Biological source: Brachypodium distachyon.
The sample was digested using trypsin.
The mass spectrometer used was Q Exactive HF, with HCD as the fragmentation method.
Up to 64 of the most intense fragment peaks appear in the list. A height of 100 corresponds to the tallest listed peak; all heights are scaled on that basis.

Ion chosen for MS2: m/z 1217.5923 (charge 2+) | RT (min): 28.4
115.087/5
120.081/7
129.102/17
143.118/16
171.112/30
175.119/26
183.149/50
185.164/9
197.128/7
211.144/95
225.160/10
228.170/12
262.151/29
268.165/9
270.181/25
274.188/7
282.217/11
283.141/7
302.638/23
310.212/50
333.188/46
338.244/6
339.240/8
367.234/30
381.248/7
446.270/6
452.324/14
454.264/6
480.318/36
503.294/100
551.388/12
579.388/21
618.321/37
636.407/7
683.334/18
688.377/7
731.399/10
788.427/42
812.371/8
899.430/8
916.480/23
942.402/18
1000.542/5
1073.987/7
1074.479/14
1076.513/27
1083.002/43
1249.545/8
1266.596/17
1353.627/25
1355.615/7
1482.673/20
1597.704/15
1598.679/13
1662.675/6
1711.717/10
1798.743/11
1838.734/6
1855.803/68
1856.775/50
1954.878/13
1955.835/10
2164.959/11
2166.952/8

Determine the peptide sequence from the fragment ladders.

A precursor at m/z 1217.5923 with charge 2+ means a neutral mass of 2433.170 Da.

The y series goes from the C-terminus, and its starting value is water plus a proton (19.018):
y1 175.119: +156.101 = R
y2 262.151: +87.032 = S
y3 333.188: +71.037 = A
y4 446.270: +113.082 = L/I
y5 503.294: +57.024 = G
y6 618.321: +115.027 = D
y7 731.399: +113.078 = L/I
y8 788.427: +57.028 = G
y9 916.480: +128.053 = Q
y10 1076.513: +160.033 = C(+57.02)
y11 1266.596: +190.083 = W(+3.99)
y12 1353.627: +87.031 = S
y13 1482.673: +129.046 = E
y14 1597.704: +115.031 = D
y(n) 1855.803: +258.099 = tentatively E + E
y(n) 1954.878: +99.075 = V
From: last y ion; to: whole peptide (MH+); difference: 479.30 = an unassigned stretch

b-ion ladder, read starting at the N-terminus, from a single proton (1.007):
b2 171.112: +170.105 = a gap, perhaps A + V, or G + L/I
b3 270.181: +99.069 = V
b4 367.234: +97.053 = P
b5 480.318: +113.084 = L/I
b6 579.388: +99.070 = V
b7 636.407: +57.019 = G

Across the two ladders, b 636.407 to the complement of y 1597.704: 201.07 = a gap, perhaps N + S

What the steps support is <gap 170.105>VPLVG<gap 201.07>DESW[Trp->Kynurenin]C[Carbamidomethyl]QGLDGLASR; they leave the rest open. L is written for L/I.

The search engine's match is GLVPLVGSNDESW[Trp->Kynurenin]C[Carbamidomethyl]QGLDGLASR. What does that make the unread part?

The gap of 170.105 is GL, calculated 170.106.
The gap of 201.07 is SN, calculated 201.075.
Peptide mass: 2433.159 Da (calculated).

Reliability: 0.90
Interpreted peaks: 143.118 a2; 171.112 b2; 175.119 y1; 183.149 internal PL-CO; 197.128 internal VP; 211.144 internal PL; 262.151 y2; 270.181 b3; 310.212 internal LVP; 333.188 y3; 339.240 a4; 367.234 b4; 446.270 y4; 452.324 a5; 454.264 internal PLVGS; 480.318 b5; 503.294 y5; 551.388 a6; 579.388 b6; 618.321 y6; 636.407 b7; 731.399 y7; 788.427 y8; 916.480 y9; 1073.987 y20-H2O 2+; 1074.479 y20-NH3 2+; 1076.513 y10; 1083.002 y20 2+; 1249.545 y11-NH3; 1266.596 y11; 1353.627 y12; 1482.673 y13; 1597.704 y14; 1711.717 y15; 1798.743 y16; 1838.734 y17-NH3; 1855.803 y17; 1954.878 y18